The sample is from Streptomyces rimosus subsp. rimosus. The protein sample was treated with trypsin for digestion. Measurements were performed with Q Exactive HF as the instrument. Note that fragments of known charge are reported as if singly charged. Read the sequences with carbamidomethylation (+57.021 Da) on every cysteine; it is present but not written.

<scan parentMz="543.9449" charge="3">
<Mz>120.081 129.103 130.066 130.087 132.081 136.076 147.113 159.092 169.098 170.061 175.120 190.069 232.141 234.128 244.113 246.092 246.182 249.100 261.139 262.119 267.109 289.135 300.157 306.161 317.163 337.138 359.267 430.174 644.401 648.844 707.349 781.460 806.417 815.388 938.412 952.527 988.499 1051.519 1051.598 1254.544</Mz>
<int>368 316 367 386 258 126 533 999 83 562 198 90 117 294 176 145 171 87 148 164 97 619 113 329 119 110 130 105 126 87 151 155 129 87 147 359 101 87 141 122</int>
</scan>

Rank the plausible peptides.
WFGGMVGNHVADLVK
Match probability: 99%
Lower-ranked matches: none

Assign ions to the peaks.
159.092 (immonium W), 147.113 (y1), 130.087 (y1-NH3), 120.081 (immonium F), 952.527 (y9), 306.161 (a2), 129.103 (y1-H2O), 246.182 (y2), 262.119 (internal FGG), 781.460 (y7), 246.092 (internal GGM), 1051.598 (y10), 359.267 (y3), 644.401 (y6), 1254.544 (b12-NH3), 300.157 (internal ADL), 648.844 (y13++)